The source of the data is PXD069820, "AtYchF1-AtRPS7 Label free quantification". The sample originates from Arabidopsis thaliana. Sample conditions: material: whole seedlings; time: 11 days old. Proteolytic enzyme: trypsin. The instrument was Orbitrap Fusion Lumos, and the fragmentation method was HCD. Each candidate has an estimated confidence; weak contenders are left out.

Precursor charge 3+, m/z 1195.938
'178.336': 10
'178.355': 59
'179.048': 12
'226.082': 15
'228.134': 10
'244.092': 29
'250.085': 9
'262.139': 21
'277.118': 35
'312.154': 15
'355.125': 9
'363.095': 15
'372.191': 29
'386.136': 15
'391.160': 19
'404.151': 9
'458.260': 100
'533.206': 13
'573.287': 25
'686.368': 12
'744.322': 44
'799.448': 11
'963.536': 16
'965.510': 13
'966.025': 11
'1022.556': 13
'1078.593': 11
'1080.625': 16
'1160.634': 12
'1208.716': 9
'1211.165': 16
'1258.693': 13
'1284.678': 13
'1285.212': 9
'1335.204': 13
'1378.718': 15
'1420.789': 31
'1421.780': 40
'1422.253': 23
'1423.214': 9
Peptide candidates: {"[-17.0265]-QLFENESSTFTYLLADVSHPDKPALLIDPVDK": "90%"}
PTMs: cyclisation to pyroglutamate on the N-terminus | Calculated monoisotopic mass: 3584.7926 Da | Bonds covered: 12 of 31 | Precursor neutral mass: 3584.792 Da
Interpreted peaks:
458.260,y4
744.322,b6
277.118,internal-FE
1420.789,y13
244.092,internal-EN
372.191,b3
573.287,y5
262.139,y2
391.160,internal-FEN
1080.625,y10
226.082,internal-EN-H2O
312.154,internal-DPV
965.510,y18++
686.368,y6
1078.593,y20++
799.448,y7
1208.716,y11